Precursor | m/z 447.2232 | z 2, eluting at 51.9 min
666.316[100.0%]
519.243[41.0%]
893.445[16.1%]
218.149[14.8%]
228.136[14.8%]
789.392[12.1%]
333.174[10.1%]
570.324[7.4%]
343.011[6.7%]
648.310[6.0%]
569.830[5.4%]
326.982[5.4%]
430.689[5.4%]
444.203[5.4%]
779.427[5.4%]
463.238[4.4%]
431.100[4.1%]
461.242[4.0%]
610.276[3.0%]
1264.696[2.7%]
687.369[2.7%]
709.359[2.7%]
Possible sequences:
1. NLFGEDAK, 95%
Modified residues: none
Elemental formula: C39H60N10O14
Theoretical neutral mass: 892.4290 Da
Precursor error: +3.1 ppm
Bond coverage: 4 of 7
Residues the ladder does not order: N1-L2, G4-E5, A7-K8
Ions assigned: 218.149 is y2+, 333.174 is y3+, 519.243 is y5+, 666.316 is y6+, 228.136 is b2+, 444.203 is y4-H2O+, 648.310 is y6-H2O+, 893.445 is p+

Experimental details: This sample is of Xenopus laevis origin. The study asks which chromatin-bound and nuclear proteins interact with Polo-like kinase 1 during unperturbed DNA replication in Xenopus egg extracts. Sperm nuclei replicated in extract for 15 or 60 minutes were cross-linked, their chromatin was sheared, and it was immunoprecipitated with anti-Plk1 or pre-immune control serum before shotgun proteomics. Experimental condition: material: chromatin immunoprecipitate from sperm nuclei replicated in egg extract; extract: formaldehyde cross-linked chromatin immunoprecipitation, in-gel tryptic digest. Proteins were subjected to digestion with trypsin. Acquisition instrument: TripleTOF 4600.